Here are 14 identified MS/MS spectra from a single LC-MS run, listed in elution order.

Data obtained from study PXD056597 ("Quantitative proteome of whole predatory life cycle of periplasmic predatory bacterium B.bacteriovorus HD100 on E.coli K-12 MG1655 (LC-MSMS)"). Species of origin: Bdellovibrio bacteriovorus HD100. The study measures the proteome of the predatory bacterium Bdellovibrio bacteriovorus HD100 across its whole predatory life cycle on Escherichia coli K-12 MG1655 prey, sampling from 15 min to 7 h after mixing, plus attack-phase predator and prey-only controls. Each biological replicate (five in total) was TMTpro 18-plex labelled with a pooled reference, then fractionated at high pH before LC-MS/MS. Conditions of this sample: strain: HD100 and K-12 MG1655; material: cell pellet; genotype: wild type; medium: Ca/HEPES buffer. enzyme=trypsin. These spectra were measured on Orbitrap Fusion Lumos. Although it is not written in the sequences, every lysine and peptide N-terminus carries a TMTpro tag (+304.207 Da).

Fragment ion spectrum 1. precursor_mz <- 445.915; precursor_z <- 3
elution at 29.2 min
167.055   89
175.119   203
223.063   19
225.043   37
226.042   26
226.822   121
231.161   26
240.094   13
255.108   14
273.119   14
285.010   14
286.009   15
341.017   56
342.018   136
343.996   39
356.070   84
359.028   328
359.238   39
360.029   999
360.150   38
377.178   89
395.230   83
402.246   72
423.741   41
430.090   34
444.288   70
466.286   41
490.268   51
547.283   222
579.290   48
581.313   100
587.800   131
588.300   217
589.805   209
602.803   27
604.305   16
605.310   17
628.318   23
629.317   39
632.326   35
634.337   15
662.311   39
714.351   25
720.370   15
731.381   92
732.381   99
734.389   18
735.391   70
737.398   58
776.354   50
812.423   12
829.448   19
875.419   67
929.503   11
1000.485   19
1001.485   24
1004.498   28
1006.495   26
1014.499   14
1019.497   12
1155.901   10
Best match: RVNDGISDR
Confidence: 0.99
Formula: C48[13C]7H95N17[15N]2O19; Bonds covered: 7 of 8; Organism: Bdellovibrio bacteriovorus
Ion assignments:
y1: 175.119
b1²⁺: 231.161
y2-NH3: 273.119
y3-NH3: 360.150
y3: 377.178
b4²⁺: 395.230
b5²⁺: 423.741
y5: 547.283
b8²⁺: 581.313
y6: 662.311
y7: 776.354
b5-NH3: 829.448
y8: 875.419

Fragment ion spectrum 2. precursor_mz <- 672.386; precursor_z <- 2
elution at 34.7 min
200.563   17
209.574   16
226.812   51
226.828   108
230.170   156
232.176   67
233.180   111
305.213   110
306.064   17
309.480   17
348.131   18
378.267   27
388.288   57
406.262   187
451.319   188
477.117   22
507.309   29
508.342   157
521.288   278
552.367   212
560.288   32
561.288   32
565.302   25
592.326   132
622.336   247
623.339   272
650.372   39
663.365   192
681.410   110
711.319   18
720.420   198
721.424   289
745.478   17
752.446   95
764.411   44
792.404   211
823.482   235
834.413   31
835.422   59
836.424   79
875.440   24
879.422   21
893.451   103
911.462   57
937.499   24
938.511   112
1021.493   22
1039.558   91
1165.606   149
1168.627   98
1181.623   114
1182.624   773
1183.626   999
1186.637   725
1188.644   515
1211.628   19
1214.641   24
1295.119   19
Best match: TDAAETK
Confidence: 0.99
Formula: C45[13C]14H100N10[15N]4O20; Bonds covered: 6 of 6; Organism: Bdellovibrio bacteriovorus
Ion assignments:
whole tag: 305.213
a1: 378.267
b1: 406.262
y1: 451.319
b2: 521.288
y2: 552.367
b3: 592.326
b4: 663.365
y3: 681.410
y4: 752.446
a5: 764.411
b5: 792.404
y5: 823.482
b6-H2O: 875.440
b6: 893.451
y6: 938.511

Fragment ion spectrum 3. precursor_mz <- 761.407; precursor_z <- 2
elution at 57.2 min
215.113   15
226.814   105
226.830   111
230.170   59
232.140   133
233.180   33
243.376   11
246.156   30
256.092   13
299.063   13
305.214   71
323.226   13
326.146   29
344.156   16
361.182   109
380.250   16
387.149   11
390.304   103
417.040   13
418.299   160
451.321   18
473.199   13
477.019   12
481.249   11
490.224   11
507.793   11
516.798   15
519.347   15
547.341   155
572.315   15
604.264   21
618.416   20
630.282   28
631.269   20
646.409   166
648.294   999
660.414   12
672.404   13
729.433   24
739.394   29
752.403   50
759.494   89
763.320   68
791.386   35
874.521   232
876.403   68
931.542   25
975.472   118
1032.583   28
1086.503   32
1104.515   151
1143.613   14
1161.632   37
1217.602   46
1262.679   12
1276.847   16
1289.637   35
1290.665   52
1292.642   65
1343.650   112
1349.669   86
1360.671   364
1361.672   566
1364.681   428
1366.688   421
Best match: IEVIDGTEEGR
Confidence: 0.99
Formula: C58[13C]7H109N15[15N]2O24; Bonds covered: 9 of 10; Organism: Bdellovibrio bacteriovorus
Ion assignments:
y2-NH3: 215.113
y2: 232.140
whole tag: 305.214
y3-NH3: 344.156
y3: 361.182
a1: 390.304
b1: 418.299
y4-NH3: 473.199
y4: 490.224
a2: 519.347
b2: 547.341
a3: 618.416
y6-H2O: 630.282
y6-NH3: 631.269
b3: 646.409
y6: 648.294
prec-H2O²⁺: 752.403
b4: 759.494
y7: 763.320
b5: 874.521
y8: 876.403
b6: 931.542
y9: 975.472
b7: 1032.583
y10-H2O: 1086.503
y10: 1104.515
b8-H2O: 1143.613
b8: 1161.632
a9: 1262.679
b9: 1290.665

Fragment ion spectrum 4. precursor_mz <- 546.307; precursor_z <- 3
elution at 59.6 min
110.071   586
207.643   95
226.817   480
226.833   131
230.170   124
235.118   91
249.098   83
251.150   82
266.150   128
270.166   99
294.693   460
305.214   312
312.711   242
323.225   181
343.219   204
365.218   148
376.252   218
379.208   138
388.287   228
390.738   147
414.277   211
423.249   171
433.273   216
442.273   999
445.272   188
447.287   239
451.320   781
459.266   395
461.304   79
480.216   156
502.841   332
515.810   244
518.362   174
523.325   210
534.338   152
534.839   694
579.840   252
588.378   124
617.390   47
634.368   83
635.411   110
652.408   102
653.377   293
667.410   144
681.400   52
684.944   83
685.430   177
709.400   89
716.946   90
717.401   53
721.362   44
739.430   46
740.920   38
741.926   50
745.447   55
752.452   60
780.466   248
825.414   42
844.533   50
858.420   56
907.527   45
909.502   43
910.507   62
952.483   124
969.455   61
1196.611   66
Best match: AFWQDPHK
Confidence: 0.99
Formula: C65[13C]14H115N15[15N]4O18; Bonds covered: 5 of 7; Organism: Bdellovibrio bacteriovorus
Ion assignments:
immonium H: 110.071
y2²⁺: 294.693
whole tag: 305.214
y3²⁺: 343.219
b1: 376.252
y1: 451.320
y2: 588.378
a3: 681.400
y3: 685.430
b3: 709.400
y5-H2O: 910.507
b5: 952.483

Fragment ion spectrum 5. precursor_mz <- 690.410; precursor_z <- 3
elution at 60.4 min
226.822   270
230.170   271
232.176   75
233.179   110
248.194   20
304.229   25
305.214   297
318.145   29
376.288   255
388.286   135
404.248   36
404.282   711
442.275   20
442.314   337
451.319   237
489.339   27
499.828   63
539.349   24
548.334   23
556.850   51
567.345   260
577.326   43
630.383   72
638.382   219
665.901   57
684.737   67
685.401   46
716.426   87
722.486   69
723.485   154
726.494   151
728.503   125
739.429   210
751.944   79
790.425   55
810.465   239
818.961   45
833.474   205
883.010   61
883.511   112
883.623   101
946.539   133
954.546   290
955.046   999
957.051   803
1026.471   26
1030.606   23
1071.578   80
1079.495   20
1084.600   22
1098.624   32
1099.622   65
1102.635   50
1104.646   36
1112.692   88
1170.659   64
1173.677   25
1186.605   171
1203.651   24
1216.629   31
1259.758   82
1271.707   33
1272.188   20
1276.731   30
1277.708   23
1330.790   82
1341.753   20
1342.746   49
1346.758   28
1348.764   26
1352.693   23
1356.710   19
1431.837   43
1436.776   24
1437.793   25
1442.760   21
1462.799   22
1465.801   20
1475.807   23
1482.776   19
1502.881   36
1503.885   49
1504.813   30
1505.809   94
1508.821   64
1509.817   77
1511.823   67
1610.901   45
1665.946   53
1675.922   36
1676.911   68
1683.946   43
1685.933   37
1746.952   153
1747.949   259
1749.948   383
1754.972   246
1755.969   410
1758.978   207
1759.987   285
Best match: VYATAFNDKK
Confidence: 0.99
Formula: C77[13C]21H156N16[15N]6O25; Bonds covered: 9 of 9; Organism: Bdellovibrio bacteriovorus
Ion assignments:
whole tag: 305.214
a1: 376.288
b1: 404.282
y2²⁺: 442.314
y1: 451.319
y3²⁺: 499.828
a2: 539.349
y4-NH3²⁺: 548.334
y4²⁺: 556.850
b2: 567.345
y5²⁺: 630.383
b3: 638.382
y6²⁺: 665.901
prec-NH3³⁺: 684.737
y7²⁺: 716.426
b4: 739.429
y8²⁺: 751.944
b5: 810.465
y9²⁺: 833.474
y2: 883.623
b7: 1071.578
y4: 1112.692
b8: 1186.605
y5: 1259.758
y6: 1330.790
y7: 1431.837
y8: 1502.881
y8 isotope: 1503.885
y9: 1665.946

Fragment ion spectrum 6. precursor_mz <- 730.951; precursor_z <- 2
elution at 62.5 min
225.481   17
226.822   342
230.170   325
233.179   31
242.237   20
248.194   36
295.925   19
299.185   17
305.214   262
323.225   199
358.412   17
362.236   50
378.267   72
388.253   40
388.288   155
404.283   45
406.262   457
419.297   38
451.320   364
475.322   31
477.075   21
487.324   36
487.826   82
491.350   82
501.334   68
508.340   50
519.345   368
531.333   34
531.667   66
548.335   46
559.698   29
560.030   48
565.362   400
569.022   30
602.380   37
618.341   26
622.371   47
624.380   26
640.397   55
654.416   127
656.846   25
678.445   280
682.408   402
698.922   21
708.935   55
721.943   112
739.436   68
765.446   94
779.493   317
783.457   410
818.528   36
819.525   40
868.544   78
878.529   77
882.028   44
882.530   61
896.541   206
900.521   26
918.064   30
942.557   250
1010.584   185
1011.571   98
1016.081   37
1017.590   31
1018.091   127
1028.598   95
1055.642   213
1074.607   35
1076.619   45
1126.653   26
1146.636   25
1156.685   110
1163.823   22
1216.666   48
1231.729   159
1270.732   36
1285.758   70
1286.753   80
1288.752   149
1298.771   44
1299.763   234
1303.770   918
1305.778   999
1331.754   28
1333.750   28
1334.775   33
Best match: TLYTLNK
Confidence: 0.99
Formula: C55[13C]14H115N11[15N]4O18; Bonds covered: 6 of 6; Organism: Bdellovibrio bacteriovorus
Ion assignments:
whole tag: 305.214
a1: 378.267
b1: 406.262
y1: 451.320
a2: 491.350
b2-H2O: 501.334
b2: 519.345
y2-NH3: 548.335
y2: 565.362
a3: 654.416
y3: 678.445
b3: 682.408
prec-H2O²⁺: 721.943
b4-H2O: 765.446
y4: 779.493
b4: 783.457
a5: 868.544
b5-H2O: 878.529
b5: 896.541
y5: 942.557
b6: 1010.584
y6: 1055.642

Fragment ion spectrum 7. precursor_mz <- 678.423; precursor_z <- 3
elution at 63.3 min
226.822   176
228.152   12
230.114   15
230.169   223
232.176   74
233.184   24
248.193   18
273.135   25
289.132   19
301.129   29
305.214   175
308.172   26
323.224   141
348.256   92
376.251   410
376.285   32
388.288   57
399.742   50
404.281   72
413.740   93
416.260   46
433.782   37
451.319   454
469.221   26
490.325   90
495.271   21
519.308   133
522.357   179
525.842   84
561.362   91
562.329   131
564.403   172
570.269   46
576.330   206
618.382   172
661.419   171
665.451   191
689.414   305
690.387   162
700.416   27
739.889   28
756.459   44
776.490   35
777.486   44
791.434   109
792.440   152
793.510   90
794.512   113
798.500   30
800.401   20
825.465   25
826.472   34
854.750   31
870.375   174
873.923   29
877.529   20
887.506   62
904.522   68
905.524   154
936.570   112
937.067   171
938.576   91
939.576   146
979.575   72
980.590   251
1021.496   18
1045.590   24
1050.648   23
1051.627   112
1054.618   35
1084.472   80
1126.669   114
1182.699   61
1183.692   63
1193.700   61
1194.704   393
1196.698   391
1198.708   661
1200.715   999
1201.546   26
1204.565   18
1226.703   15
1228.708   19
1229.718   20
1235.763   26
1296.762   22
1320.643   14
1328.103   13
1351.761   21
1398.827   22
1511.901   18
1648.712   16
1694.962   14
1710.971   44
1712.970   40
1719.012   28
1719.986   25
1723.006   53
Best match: KELAANYLAK
Confidence: 0.90
Formula: C75[13C]21H160N16[15N]6O24; Bonds covered: 9 of 9; Organism: Bdellovibrio bacteriovorus
Ion assignments:
whole tag: 305.214
b2²⁺: 433.782
y1: 451.319
b3²⁺: 490.325
y7-NH3²⁺: 519.308
y2: 522.357
b4²⁺: 525.842
b5²⁺: 561.362
b6²⁺: 618.382
b8²⁺: 756.459
y4: 798.500
y7: 1054.618
b6: 1235.763
y9: 1296.762
b7: 1398.827
b8: 1511.901

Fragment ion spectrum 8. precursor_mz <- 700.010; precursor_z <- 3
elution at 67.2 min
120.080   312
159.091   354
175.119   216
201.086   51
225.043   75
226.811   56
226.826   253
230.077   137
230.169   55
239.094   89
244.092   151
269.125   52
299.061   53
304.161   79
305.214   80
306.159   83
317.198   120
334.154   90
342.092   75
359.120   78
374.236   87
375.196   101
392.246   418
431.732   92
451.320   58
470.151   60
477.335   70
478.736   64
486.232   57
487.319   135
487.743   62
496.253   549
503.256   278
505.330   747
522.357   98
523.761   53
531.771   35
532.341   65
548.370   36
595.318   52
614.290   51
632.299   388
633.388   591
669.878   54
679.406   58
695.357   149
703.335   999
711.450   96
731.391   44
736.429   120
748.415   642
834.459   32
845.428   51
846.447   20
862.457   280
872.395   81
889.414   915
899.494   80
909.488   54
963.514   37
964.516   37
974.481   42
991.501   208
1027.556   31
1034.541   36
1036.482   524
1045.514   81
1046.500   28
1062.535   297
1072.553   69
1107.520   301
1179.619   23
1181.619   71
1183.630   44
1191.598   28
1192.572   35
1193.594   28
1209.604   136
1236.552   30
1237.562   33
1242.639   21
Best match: SIQDNEAFWAEQAER
Confidence: 0.99
Formula: C85[13C]7H137N23[15N]2O31; Bonds covered: 14 of 14; Organism: Bdellovibrio bacteriovorus
Ion assignments:
immonium F: 120.080
immonium W: 159.091
y1: 175.119
EA internal: 201.086
DN internal: 230.077
QD internal: 244.092
y2: 304.161
whole tag: 305.214
FW-CO internal: 306.159
FW internal: 334.154
DNE internal: 359.120
y3: 375.196
b1: 392.246
a2: 477.335
y4-NH3: 486.232
b2-H2O: 487.319
y4: 503.256
b2: 505.330
y5-H2O: 614.290
y5: 632.299
b3: 633.388
y6: 703.335
b4-NH3: 731.391
b4: 748.415
a5: 834.459
b5-NH3: 845.428
b5: 862.457
y7-NH3: 872.395
y7: 889.414
b6-NH3: 974.481
b6: 991.501
a7: 1034.541
y8: 1036.482
b7-NH3: 1045.514
b7: 1062.535
y9: 1107.520
b8-H2O: 1191.598
b8-NH3: 1192.572
b8: 1209.604
y10: 1236.552
y10 isotope: 1237.562

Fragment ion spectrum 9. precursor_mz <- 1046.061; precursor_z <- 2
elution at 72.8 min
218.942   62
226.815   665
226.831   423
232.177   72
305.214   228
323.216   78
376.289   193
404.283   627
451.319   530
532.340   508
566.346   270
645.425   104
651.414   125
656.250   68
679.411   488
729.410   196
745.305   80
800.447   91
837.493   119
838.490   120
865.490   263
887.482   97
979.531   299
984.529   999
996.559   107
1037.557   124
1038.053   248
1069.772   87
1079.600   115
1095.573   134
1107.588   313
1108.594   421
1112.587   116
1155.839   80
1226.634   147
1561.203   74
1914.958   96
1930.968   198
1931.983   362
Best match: VQFWNQPSAYDK
Confidence: 0.99
Formula: C85[13C]14H145N19[15N]4O26; Bonds covered: 11 of 11; Organism: Bdellovibrio bacteriovorus
Ion assignments:
whole tag: 305.214
a1: 376.289
b1: 404.283
y1: 451.319
b2: 532.340
y2: 566.346
a3: 651.414
b3: 679.411
y3: 729.410
y4: 800.447
a4: 837.493
a4 isotope: 838.490
b4: 865.490
y5: 887.482
b5: 979.531
y6: 984.529
prec-NH3²⁺: 1037.557
prec-NH3²⁺ isotope: 1038.053
a6: 1079.600
y7-NH3: 1095.573
b6: 1107.588
b6 isotope: 1108.594
y7: 1112.587
y8: 1226.634

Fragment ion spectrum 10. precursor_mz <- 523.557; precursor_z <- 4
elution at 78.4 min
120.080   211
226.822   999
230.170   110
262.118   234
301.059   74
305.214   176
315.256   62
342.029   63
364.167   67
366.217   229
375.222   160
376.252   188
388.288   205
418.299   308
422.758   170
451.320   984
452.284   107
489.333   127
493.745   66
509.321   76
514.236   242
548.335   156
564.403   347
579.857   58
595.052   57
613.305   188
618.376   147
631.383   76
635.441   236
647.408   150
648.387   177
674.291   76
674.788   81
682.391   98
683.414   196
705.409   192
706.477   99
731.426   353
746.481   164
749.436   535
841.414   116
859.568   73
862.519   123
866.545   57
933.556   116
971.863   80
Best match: ALESLKDLVSHDR
Confidence: 0.99
Formula: C79[13C]14H157N21[15N]4O28; Bonds covered: 8 of 12; Organism: Bdellovibrio bacteriovorus
Ion assignments:
whole tag: 305.214
b1: 376.252
b2: 489.333
y4: 514.236
y5: 613.305
b3: 618.376
b7²⁺: 683.414
b4: 705.409
y7: 841.414

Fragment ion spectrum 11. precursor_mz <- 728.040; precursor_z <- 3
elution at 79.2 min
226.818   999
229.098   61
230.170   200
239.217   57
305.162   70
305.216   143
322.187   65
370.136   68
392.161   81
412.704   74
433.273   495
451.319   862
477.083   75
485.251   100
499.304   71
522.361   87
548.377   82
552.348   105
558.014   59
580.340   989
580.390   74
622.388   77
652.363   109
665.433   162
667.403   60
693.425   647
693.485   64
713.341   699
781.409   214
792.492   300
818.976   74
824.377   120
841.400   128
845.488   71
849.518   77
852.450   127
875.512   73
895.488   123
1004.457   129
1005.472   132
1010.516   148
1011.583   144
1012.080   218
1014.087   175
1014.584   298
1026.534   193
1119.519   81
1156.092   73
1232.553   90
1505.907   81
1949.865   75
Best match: QFIVGTNNYQPMYFR
Confidence: 0.99
Formula: C95[13C]7H149N23[15N]2O26S; Bonds covered: 11 of 14; Organism: Bdellovibrio bacteriovorus
Ion assignments:
PM internal: 229.098
y2-NH3: 305.162
whole tag: 305.216
y2: 322.187
PMY internal: 392.161
b1: 433.273
y3: 485.251
a2: 552.348
b2: 580.340
a3: 665.433
b3: 693.425
y5: 713.341
b4: 792.492
y6-NH3: 824.377
y6: 841.400
b5: 849.518
y7: 1004.457
y9: 1232.553

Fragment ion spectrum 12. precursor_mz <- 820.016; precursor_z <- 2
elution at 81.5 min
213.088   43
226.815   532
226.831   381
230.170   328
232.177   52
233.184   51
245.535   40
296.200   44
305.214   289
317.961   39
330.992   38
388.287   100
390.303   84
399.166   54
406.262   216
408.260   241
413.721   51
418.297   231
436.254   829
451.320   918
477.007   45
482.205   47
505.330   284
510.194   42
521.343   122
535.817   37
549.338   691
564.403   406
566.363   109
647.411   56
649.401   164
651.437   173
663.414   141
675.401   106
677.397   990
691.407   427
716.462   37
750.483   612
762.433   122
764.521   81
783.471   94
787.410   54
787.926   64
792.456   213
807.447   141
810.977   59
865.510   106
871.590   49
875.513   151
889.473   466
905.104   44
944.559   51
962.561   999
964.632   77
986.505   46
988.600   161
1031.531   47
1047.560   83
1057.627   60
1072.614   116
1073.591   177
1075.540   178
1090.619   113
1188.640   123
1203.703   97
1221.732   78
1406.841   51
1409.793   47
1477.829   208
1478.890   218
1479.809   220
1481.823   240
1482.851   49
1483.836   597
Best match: IQESILSLK
Confidence: 0.99
Formula: C62[13C]14H133N13[15N]4O21; Bonds covered: 7 of 8; Organism: Bdellovibrio bacteriovorus
Ion assignments:
whole tag: 305.214
a1: 390.303
b1: 418.297
y1: 451.320
y2: 564.403
a3: 647.411
y3: 651.437
b3: 675.401
b4: 762.433
y4: 764.521
b5: 875.513
y6: 964.632
b6: 988.600
b7-H2O: 1057.627
y8: 1221.732
Probably mixed in: MIQPDWLK (2+, m/z 819.98): b2 549.338, b3 677.397, y3 750.483, y4 865.510, b5 889.473, y5 962.561, y6 1090.619, b7 1188.640, y7 1203.703

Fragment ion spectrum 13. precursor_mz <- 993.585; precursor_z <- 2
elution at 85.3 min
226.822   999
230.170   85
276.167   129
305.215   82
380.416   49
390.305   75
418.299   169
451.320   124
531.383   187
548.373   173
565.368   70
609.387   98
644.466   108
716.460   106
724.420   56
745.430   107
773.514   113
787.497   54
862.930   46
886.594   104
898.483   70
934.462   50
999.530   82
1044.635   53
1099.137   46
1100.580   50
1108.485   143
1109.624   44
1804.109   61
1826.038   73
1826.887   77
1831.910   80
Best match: ILLELTTSSDSAK
Confidence: 0.99
Formula: C75[13C]14H154N16[15N]4O29; Bonds covered: 10 of 12; Organism: Bdellovibrio bacteriovorus
Ion assignments:
whole tag: 305.215
a1: 390.305
b1: 418.299
y1: 451.320
b2: 531.383
y3: 609.387
b3: 644.466
y4: 724.420
b4: 773.514
b5: 886.594
y6: 898.483
y7: 999.530
y8: 1100.580

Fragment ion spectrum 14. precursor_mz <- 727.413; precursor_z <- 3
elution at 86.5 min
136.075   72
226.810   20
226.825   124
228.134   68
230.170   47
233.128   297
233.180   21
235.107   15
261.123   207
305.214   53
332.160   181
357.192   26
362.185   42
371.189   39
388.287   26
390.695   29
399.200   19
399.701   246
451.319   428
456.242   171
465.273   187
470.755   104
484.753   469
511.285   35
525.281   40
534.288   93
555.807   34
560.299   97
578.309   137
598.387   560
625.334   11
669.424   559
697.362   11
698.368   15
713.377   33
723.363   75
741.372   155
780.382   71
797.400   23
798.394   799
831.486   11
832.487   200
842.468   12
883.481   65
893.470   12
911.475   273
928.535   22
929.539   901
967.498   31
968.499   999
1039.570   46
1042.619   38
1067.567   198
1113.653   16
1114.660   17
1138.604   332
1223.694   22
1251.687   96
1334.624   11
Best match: EGSYGLGVALPYAFK
Confidence: 0.99
Formula: C91[13C]14H160N18[15N]4O27; Bonds covered: 12 of 14; Organism: Bdellovibrio bacteriovorus
Ion assignments:
immonium Y: 136.075
GLG internal: 228.134
PY-CO internal: 233.128
YA internal: 235.107
PY internal: 261.123
whole tag: 305.214
PYA internal: 332.160
y1: 451.319
y5²⁺: 465.273
b3-H2O: 560.299
b3: 578.309
y2: 598.387
y3: 669.424
a4: 713.377
b4-H2O: 723.363
b4: 741.372
b5-H2O: 780.382
b5: 798.394
y4: 832.487
a6: 883.481
b6-H2O: 893.470
b6: 911.475
y5: 929.539
b7: 968.499
a8: 1039.570
y6: 1042.619
b8: 1067.567
y7: 1113.653
y7 isotope: 1114.660
b9: 1138.604
a10: 1223.694
b10: 1251.687